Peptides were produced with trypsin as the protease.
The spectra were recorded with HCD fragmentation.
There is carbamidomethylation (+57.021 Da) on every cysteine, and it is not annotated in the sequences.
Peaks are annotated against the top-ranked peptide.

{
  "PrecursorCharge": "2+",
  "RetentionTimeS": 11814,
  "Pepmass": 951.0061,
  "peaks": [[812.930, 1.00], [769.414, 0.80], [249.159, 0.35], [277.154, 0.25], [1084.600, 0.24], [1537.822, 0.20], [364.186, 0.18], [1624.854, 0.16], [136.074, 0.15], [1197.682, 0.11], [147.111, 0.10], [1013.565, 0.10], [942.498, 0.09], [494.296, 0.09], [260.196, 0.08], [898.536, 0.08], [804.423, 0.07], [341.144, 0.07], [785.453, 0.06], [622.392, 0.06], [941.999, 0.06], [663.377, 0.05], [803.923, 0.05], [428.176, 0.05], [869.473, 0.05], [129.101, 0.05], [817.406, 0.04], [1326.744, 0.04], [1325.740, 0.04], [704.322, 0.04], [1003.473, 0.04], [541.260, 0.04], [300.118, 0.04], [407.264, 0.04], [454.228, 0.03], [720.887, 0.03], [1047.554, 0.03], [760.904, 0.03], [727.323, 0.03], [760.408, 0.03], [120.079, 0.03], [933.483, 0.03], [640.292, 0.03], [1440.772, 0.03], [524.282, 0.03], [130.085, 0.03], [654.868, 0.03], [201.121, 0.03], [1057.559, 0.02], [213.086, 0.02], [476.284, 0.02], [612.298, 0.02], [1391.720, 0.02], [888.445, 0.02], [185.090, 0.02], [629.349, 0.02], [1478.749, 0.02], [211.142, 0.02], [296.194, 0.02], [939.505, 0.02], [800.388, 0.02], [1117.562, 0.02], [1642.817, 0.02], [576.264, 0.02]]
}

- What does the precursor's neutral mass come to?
  Using (m/z − 1.00728) × 2, the mass is 1899.998 Da.

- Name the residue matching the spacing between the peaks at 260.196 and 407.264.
  The spacing comes out at 147.068. That corresponds to phenylalanine (F), residue mass 147.068.

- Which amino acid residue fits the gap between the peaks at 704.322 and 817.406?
  They sit 113.084 apart, and that matches leucine or isoleucine (L/I) (residue mass 113.084).

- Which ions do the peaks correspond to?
  Imm-F = 120.079; y1-H2O = 129.101; y1-NH3 = 130.085; Imm-Y = 136.074; y1 = 147.111; int SP = 185.090; int IS = 201.121; int PD = 213.086; a2 = 249.159; y2 = 260.196; b2 = 277.154; int SPD = 300.118; int PDQ = 341.144; b3 = 364.186; y3 = 407.264; int SPDQ = 428.176; int PDQL = 454.228; y4-H2O = 476.284; y4 = 494.296; b5 = 576.264; y5 = 622.392; int PDQLAD = 640.292; y11-NH3++ = 654.868; y11++ = 663.377; b6 = 704.322; y12++ = 720.887; y13-H2O++ = 760.408; y13-NH3++ = 760.904; y13++ = 769.414; y6 = 785.453; b7-NH3 = 800.388; y14-H2O++ = 803.923; y14-NH3++ = 804.423; y14++ = 812.930; b7 = 817.406; y15++ = 869.473; b8 = 888.445; y7 = 898.536; parent-H2O++ = 941.999; parent-NH3++ = 942.498; b9 = 1003.473; y8 = 1013.565; y9 = 1084.600; y10 = 1197.682; y11 = 1325.740; y11 isotope = 1326.744; y12 = 1440.772; y13 = 1537.822; y14 = 1624.854

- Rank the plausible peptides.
  YISPDQLADLYKSFIK, confident, 99%

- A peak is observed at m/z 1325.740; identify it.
  The annotation at m/z 1325.740 is y11, which stands for the last 11 residues (QLADLYKSFIK), charge 1+.